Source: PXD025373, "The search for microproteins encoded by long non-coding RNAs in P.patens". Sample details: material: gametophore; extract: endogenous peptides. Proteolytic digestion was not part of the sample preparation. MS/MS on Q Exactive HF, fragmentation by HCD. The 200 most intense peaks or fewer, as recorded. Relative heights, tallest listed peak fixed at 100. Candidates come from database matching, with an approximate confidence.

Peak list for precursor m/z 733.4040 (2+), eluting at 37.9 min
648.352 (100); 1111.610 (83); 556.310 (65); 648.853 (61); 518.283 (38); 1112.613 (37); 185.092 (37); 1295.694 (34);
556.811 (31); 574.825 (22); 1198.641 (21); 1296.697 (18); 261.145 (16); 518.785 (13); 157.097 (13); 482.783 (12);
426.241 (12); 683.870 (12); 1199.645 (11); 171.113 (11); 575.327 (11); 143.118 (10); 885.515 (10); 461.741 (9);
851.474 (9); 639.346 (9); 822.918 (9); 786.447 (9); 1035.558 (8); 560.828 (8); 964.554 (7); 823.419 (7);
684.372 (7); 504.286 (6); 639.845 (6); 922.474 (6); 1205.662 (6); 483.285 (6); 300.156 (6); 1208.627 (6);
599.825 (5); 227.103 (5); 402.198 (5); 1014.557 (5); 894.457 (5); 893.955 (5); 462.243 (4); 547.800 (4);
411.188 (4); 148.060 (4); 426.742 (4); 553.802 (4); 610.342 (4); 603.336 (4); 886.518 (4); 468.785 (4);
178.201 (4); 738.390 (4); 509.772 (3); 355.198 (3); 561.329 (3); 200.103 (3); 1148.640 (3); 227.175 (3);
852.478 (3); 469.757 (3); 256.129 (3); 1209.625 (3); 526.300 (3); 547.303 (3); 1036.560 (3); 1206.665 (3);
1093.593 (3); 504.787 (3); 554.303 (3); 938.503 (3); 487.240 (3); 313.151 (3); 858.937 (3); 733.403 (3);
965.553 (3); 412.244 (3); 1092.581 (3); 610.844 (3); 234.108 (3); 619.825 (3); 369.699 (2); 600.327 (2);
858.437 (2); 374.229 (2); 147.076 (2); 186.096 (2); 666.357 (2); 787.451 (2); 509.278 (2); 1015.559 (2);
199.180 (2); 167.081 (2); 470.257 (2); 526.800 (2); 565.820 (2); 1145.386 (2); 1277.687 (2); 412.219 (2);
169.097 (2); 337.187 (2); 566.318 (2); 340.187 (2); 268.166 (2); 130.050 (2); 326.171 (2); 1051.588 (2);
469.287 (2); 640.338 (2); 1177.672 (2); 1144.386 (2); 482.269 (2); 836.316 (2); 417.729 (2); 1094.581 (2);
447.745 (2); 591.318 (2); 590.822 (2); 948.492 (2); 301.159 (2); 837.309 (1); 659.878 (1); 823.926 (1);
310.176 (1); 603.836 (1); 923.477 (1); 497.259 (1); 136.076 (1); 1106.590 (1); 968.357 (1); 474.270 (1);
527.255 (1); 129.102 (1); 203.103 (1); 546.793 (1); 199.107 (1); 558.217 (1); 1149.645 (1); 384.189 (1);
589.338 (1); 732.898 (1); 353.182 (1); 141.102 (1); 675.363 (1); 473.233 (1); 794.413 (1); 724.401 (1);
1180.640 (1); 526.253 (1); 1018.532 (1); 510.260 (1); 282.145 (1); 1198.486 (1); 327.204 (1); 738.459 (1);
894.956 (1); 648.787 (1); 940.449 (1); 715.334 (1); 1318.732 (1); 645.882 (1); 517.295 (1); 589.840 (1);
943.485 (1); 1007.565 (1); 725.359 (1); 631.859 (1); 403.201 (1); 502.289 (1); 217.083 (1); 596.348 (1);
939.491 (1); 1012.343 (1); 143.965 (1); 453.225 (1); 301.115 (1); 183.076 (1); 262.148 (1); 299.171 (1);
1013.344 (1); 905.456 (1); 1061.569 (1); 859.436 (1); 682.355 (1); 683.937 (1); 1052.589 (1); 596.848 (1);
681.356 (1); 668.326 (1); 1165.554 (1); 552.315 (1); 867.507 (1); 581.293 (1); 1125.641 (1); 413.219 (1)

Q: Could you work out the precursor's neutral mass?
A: 1464.793 Da, obtained as 2 × (m/z − 1.00728).

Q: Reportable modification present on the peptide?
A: The answer is no.

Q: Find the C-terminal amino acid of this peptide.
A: Glutamate (E).

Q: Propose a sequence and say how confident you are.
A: VAPSPEVRQQLLE [0.99]

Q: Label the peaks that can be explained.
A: y(1) +E = 148.060, y(2) +L = 261.145, y(3) +L = 374.229, y(4) +Q = 502.289, y(6) +RQ = 786.447, y(7) +V = 885.515, y(8) +E = 1014.557, y(9) +P = 1111.610, y(9)^2 = 556.310, y(10) +S = 1198.641, y(10)^2 = 599.825, y(11) +P = 1295.694, y(11)^2 = 648.352, y(12)^2 +A = 683.870, b(2) +VA = 171.113, b(3) +P = 268.166, b(4) +S = 355.198, b(6) +PE = 581.293, b(10) = 1092.581, b(10)^2 = 546.793, b(11) +L = 1205.662, b(11)^2 = 603.336, b(12)^2 +L = 659.878, y(1)-18 = 130.050, y(7)-18 = 867.507, y(9)-18 = 1093.593, y(9)-17 = 1094.581, y(9)-18^2 = 547.303, y(9)-17^2 = 547.800, y(10)-18 = 1180.640, y(10)-18^2 = 590.822, y(11)-18 = 1277.687, y(11)-18^2 = 639.346, y(12)-17^2 = 675.363, b(4)-18 = 337.187, a(2) = 143.118, a(4) = 327.204, a(11) = 1177.672, precursor-18^2 = 724.401, precursor^2 = 733.403, int AP-28 = 141.102, int PS-28 = 157.097, int PS-18 = 167.081, int AP = 169.097, int PS = 185.092, int PE-28 = 199.107, int LL-28 = 199.180, int PE = 227.103, int LL = 227.175, int APS = 256.129, int PSP = 282.145, int PEV = 326.171, int APSP = 353.182, int PSPE = 411.188, int PEVR = 482.269, int PSPEV = 510.260, int PSPEVR = 666.357, int PEVRQQ = 738.390, int PS isotope = 186.096, y(2) isotope = 262.148, y(9)^2 isotope = 556.811, y(10)-18^2 isotope = 591.318, y(10)^2 isotope = 600.327, b(11)^2 isotope = 603.836, y(11)-18^2 isotope = 639.845, y(11)^2 isotope = 648.853, y(12)^2 isotope = 684.372, y(6) isotope = 787.451, y(7) isotope = 886.518, y(8) isotope = 1015.559, y(9) isotope = 1112.613, y(10) isotope = 1199.645, b(11) isotope = 1206.665, y(11) isotope = 1296.697

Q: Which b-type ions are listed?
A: b2, b3, b4, b6, b10, b11 and b12.

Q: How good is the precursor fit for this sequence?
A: Computed m/z 733.4041, giving -0.1 ppm error.